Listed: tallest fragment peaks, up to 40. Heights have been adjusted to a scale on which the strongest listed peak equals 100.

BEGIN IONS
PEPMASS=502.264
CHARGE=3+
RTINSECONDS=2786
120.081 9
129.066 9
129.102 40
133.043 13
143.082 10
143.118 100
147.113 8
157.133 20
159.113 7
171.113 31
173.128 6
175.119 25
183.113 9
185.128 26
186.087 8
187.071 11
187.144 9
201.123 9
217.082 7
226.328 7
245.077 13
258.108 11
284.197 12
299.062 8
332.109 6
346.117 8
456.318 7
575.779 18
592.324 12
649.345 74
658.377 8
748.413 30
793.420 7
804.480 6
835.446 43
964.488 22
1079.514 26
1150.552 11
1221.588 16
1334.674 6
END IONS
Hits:
#1 GILAADESVGSMAKR | very strong, 99%
Share of listed intensity explained: 75% | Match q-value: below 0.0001 | Protein match: Fructose-bisphosphate aldolase C (Aldoc, P09117) | Position in protein: 29-43 | Protein's organism: Rattus norvegicus
Identified fragments: {"AA internal": 143.082, "a2": 143.118, "LA-CO internal": 157.133, "b2": 171.113, "y1": 175.119, "LA internal": 185.128, "AD internal": 187.071, "ES internal": 217.082, "DE internal": 245.077, "AAD internal": 258.108, "b3": 284.197, "DES internal": 332.109, "y11^2": 575.779, "y5": 592.324, "y6": 649.345, "y7": 748.413, "y8": 835.446, "y9": 964.488, "y10": 1079.514, "y11": 1150.552, "y12": 1221.588, "y13": 1334.674}

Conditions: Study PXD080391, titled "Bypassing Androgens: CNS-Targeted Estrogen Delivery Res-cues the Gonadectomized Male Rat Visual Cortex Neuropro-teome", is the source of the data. Species: Rattus norvegicus. Proteins were subjected to digestion with trypsin. The instrument used was Orbitrap Exploris 480.